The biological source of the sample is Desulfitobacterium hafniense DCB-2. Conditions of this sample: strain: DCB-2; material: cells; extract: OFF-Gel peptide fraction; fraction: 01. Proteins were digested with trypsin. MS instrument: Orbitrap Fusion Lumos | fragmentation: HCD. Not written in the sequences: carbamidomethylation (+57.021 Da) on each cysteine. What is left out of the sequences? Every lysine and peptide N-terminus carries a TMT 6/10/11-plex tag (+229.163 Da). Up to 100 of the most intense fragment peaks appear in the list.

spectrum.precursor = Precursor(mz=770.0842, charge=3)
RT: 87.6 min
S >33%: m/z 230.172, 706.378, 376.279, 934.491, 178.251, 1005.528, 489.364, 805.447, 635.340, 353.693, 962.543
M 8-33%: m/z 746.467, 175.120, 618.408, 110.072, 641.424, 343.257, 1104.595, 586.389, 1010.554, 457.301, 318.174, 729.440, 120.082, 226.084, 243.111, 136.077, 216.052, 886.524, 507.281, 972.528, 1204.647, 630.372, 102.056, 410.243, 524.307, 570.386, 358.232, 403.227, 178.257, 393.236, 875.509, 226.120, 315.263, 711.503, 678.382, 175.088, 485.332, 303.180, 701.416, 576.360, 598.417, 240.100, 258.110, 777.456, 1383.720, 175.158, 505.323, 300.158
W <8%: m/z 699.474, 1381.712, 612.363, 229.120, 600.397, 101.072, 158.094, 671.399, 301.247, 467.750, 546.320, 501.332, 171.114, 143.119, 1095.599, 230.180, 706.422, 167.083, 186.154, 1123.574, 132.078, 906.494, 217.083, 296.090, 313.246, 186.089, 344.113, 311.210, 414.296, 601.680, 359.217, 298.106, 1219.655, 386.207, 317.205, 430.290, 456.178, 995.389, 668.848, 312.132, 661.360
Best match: YNQAVEAVNQSEQELK
Probability correct: 0.99
Mods: only the fixed ones | Chemical formula: C94[13C]8H164N24[15N]2O34 | Calculated mass: 2307.2112 Da | Cleavages seen: 14 of 15 | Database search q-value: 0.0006 | Species: Desulfitobacterium hafniense | Precursor neutral mass: 2307.231 Da | Cleavage: one end was not made by the enzyme | Residues the ladder does not order: N9-Q10
Annotation: 101.072 [imm. Q]; 102.056 [imm. E]; 136.077 [imm. Y]; 230.172 [cleaved tag]; 300.158 [int. AVE]; 376.279 [y1]; 393.236 [b1]; 489.364 [y2]; 507.281 [b2]; 600.397 [y3-H2O]; 618.408 [y3]; 635.340 [b3]; 678.382 [a4]; 706.378 [b4]; 729.440 [y4-NH3]; 746.467 [y4]; 777.456 [a5]; 805.447 [b5]; 875.509 [y5]; 906.494 [a6]; 934.491 [b6]; 962.543 [y6]; 1005.528 [b7]; 1104.595 [b8]; 1204.647 [y8]